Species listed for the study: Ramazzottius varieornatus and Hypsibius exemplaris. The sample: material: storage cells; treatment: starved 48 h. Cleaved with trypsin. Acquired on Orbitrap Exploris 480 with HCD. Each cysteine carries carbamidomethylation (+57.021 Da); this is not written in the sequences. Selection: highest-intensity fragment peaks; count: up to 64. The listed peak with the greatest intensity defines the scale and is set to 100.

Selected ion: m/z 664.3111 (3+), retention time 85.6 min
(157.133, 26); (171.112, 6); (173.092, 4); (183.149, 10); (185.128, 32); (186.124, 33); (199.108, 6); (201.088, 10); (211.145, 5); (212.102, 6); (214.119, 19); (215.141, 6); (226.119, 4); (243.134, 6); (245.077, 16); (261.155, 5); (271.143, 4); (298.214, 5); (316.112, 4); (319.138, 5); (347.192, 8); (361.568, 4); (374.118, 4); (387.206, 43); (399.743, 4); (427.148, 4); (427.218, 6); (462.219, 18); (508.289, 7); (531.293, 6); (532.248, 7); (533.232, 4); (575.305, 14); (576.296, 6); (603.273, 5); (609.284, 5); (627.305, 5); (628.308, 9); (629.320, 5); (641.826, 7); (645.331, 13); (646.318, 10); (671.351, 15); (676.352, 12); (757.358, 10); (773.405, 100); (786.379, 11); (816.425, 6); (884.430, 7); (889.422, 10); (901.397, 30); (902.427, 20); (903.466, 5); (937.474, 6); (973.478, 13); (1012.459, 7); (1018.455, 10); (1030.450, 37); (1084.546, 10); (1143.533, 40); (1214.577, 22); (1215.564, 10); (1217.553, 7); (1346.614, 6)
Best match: NVGFNIEDEAEPTIDAEK
Estimated probability: 99%
Modified residues: none
Chemical formula: C85H131N21O34
Monoisotopic mass: 1989.9167 Da
Precursor error: -2.6 ppm
Bonds covered: 12 of 17
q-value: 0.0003
Protein: T-complex protein 1 subunit theta (RvY_14380-1, A0A1D1VR29)
Annotation: 171.112 PT-CO internal; 173.092 EA-CO internal; 186.124 a2; 199.108 PT internal; 201.088 EA internal; 214.119 b2; 215.141 TI internal; 243.134 IE internal; 245.077 ED internal; 271.143 b3; 316.112 DEA internal; 319.138 GFN internal; 347.192 y3; 374.118 EDE internal; 387.206 y7 2+; 427.218 PTID internal; 462.219 y4; 532.248 b5; 575.305 y5; 609.284 y11 2+; 628.308 b6-NH3; 645.331 b6; 676.352 y6; 757.358 b7-NH3; 773.405 y7; 884.430 y8-H2O; 889.422 b8; 973.478 y9; 1018.455 b9; 1217.553 y11; 1346.614 y12